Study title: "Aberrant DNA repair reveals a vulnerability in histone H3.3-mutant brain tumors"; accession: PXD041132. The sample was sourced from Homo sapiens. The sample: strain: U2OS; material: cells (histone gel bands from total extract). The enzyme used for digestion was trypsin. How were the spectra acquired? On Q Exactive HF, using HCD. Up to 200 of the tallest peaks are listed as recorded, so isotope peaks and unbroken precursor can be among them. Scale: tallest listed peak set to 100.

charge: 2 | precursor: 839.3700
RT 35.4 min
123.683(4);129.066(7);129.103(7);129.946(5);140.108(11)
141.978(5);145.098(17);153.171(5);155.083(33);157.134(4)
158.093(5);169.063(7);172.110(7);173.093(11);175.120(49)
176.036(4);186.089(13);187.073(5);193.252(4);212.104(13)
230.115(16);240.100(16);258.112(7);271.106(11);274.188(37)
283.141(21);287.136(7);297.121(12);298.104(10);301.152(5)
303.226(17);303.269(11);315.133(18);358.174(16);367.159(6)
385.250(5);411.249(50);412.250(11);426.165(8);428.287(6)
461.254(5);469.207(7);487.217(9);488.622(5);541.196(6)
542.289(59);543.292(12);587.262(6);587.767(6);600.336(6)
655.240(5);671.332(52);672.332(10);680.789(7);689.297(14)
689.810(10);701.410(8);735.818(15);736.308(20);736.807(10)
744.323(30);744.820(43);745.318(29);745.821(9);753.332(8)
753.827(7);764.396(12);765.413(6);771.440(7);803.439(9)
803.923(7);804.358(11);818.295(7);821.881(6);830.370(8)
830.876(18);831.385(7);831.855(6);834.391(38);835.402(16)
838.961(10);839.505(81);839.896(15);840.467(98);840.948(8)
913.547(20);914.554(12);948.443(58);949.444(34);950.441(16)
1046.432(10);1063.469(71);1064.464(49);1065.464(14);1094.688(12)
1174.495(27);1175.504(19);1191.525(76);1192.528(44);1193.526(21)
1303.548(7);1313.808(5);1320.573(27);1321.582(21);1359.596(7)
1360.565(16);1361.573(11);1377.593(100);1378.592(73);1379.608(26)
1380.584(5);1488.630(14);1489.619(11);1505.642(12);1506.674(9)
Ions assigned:
- y1, 175.12
- y2, 274.19
- y3, 411.25
- y4, 542.29
- y5, 671.33
- y6, 834.39
- y7, 948.44
- y8, 1063.47
- y9, 1191.53
- y10, 1320.57
- y11, 1377.59
- y11 2+, 689.30
- y12, 1505.64
- y12 2+, 753.33
- b2, 173.09
- b3, 301.15
- b4, 358.17
- b5, 487.22
- y1-NH3, 158.09
- y8-NH3, 1046.43
- y9-NH3, 1174.50
- y9-H2O 2+, 587.26
- y10-NH3, 1303.55
- y11-NH3, 1360.57
- y11-NH3 2+, 680.79
- y12-NH3, 1488.63
- y12-H2O 2+, 744.32
- y12-NH3 2+, 744.82
- b2-H2O, 155.08
- b3-H2O, 283.14
- b5-H2O, 469.21
- a2, 145.10
- prec-H2O 2+, 830.37
- int. GE-H2O, 169.06
- int. QG, 186.09
- int. GE, 187.07
- int. TQ-H2O, 212.10
- int. TQ, 230.12
- int. EQ-H2O, 240.10
- int. EQ, 258.11
- int. TQG, 287.14
- int. QGE-H2O, 297.12
- int. QGE, 315.13
- y3 iso1, 412.25
- y4 iso1, 543.29
- y9-H2O 2+ iso1, 587.77
- y5 iso1, 672.33
- y12-NH3 2+ iso1, 745.32
- y12-NH3 2+ iso2, 745.82
- y12 2+ iso1, 753.83
- y7 iso1, 949.44
- y7 iso2, 950.44
- y8 iso1, 1064.46
- y8 iso2, 1065.46
- y9-NH3 iso1, 1175.50
- y9 iso1, 1192.53
- y9 iso2, 1193.53
- y10 iso1, 1321.58
- y11-NH3 iso1, 1361.57
- y11 iso1, 1378.59
Top hit: ATQGEQDNYEMHVR
Assignment confidence: 99%
Also possible: -
Modified residues: none
Elemental formula: C68H104N22O26S
Calculated monoisotopic mass: 1676.7213 Da
Precursor mass error: +2.5 ppm
Cleavages seen: 12 of 13
From protein: Mediator of RNA polymerase II transcription subunit 22 (MED22, Q15528)
Location: 51-64
Protein's organism: Homo sapiens
Order not shown by the fragments: A1-T2